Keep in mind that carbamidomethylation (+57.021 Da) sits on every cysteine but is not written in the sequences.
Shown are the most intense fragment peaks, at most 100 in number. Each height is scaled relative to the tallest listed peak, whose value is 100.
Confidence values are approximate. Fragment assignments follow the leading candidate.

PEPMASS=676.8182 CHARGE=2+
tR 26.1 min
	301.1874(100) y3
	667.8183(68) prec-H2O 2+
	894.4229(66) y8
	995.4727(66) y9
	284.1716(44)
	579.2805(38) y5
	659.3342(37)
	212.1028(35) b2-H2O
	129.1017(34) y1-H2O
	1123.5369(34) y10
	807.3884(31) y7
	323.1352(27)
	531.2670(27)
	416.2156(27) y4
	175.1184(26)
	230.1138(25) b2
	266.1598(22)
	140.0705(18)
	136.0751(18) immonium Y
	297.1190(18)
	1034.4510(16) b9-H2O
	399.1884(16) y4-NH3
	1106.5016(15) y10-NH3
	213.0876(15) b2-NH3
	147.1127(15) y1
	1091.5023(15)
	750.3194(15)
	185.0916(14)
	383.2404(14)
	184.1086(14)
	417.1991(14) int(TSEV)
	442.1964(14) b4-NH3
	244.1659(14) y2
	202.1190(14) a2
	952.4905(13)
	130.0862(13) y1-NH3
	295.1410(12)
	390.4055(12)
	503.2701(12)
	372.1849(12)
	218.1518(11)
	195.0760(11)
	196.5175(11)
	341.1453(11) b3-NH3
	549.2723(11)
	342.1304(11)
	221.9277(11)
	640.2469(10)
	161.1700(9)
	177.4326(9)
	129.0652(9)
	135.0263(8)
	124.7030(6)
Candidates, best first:
1. QTQTSEVYDGPK (very high, 99%)
Elemental formula: C57H89N15O23
Intensity explained: 60%
Bonds covered: 9 of 11
Source protein: Pericentriolar material 1 protein (PCM1, Q15154)
Location: 1750-1761
Neutral mass: 1351.622 Da
Residues the ladder does not order: Q1-T2, E6-V7

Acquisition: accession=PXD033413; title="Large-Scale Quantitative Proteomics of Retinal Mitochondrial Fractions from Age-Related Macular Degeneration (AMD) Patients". Sample origin: Homo sapiens. RPE pellets freeze/thawed, differential centrifugation to organelle-enriched fraction; surfactant cocktail extraction, precipitation, on-pellet tryptic digestion; nano-LC (65 cm C18, 180 min) Orbitrap Fusion Lumos DDA, HCD, 240k MS1 (IonStar label-free). Proteins were cut into peptides with trypsin. Acquired on Orbitrap Fusion Lumos.